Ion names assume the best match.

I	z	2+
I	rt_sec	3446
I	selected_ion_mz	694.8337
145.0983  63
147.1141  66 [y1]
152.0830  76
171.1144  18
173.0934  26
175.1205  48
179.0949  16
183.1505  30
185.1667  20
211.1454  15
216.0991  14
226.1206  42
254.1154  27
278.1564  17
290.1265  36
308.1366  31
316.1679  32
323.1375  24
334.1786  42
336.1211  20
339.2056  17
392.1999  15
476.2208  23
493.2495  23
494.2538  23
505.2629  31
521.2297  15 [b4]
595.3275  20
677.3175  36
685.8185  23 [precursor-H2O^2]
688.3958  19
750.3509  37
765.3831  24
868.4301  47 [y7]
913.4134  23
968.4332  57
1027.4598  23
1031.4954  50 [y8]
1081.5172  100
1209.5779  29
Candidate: DNKYYEANMIK
How sure: 90%
Modifications: none | Elemental formula: C61H93N15O20S | Intensity explained: 15% | Bonds covered: 3 of 10 | Precursor neutral mass: 1387.653 Da | Order not shown by the fragments: D1-K3, Y5-I10

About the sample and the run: The sample was taken from Bombyx mori. Experimental condition: material: whole animal; time: egg, freshly laid (white); stage: egg. Proteolysis: trypsin. The mass spectrometer used was Orbitrap Exploris 480, with HCD as the fragmentation method.